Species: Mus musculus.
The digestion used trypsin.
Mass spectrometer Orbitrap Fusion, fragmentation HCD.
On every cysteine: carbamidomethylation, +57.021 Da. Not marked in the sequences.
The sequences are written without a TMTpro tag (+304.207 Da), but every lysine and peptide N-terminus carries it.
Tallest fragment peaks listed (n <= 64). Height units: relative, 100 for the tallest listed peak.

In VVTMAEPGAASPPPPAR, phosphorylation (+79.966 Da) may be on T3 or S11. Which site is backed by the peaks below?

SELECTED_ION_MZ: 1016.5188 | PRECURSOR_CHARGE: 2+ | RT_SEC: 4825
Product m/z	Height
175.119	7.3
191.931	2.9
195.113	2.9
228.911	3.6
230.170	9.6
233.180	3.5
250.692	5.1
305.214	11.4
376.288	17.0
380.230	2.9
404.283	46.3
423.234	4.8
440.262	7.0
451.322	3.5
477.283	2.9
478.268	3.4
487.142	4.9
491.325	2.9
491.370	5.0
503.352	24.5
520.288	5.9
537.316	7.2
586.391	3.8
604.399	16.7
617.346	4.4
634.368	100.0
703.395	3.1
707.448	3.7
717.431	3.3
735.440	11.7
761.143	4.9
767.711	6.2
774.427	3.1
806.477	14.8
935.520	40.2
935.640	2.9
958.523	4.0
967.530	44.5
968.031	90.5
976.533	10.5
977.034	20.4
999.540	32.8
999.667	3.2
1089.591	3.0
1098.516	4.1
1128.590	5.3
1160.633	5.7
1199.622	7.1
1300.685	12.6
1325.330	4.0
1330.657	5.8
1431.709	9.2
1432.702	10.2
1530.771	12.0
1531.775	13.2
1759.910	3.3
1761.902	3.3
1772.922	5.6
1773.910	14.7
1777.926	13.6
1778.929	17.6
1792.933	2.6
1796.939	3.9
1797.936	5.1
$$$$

There is a fit between b(3) at 604.399, b(5) at 806.477 and b(6) at 935.520 and S11, and none between b(3) at 604.399, b(5) at 806.477 and b(6) at 935.520 and T3. The site of modification is S11; the peptide is VVTMAEPGAAS[Phospho]PPPPAR.

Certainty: 0.99
Peak identities: [(175.119, "y(1) +R"), (440.262, "y(4) +PPA"), (537.316, "y(5) +P"), (634.368, "y(6) +P"), (404.283, "b(1) +V"), (503.352, "b(2) +V"), (604.399, "b(3) +T"), (735.440, "b(4) +M"), (806.477, "b(5) +A"), (935.520, "b(6) +E"), (1089.591, "b(8) +PG"), (1160.633, "b(9) +A"), (423.234, "y(4)-NH3"), (520.288, "y(5)-NH3"), (617.346, "y(6)-NH3"), (703.395, "y(7)-H3PO4"), (774.427, "y(8)-H3PO4"), (999.540, "y(11)-H3PO4"), (1128.590, "y(12)-H3PO4"), (1199.622, "y(13)-H3PO4"), (1330.657, "y(14)-H3PO4"), (1431.709, "y(15)-H3PO4"), (1530.771, "y(16)-H3PO4"), (586.391, "b(3)-H2O"), (717.431, "b(4)-H2O"), (1300.685, "b(11)-H3PO4"), (376.288, "a(1)"), (707.448, "a(4)"), (967.530, "parent-H3PO4^2"), (195.113, "internal-PP"), (305.214, "cleaved tag"), (968.031, "parent-H3PO4^2 iso1"), (1432.702, "y(15)-H3PO4 iso1"), (1531.775, "y(16)-H3PO4 iso1")]